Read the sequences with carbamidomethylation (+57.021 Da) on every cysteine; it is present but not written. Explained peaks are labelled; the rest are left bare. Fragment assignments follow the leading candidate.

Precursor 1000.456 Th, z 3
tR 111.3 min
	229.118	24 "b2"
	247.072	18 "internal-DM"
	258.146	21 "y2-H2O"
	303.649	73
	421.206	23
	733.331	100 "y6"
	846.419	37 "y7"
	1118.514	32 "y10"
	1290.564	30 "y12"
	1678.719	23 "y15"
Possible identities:
#1 LDMDEEIAYIKEQMGDNSAIAQEEEK: 0.60

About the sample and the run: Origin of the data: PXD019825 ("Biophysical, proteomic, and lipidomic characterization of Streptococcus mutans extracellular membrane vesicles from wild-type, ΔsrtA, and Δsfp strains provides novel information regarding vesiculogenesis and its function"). organism=Streptococcus mutans serotype C. The sample: material: cytoplasmic membrane; medium: Terleckyj defined medium; genotype: sfp deletion. Protease for the digest: trypsin. Mass spectrometer used: Q Exactive HF.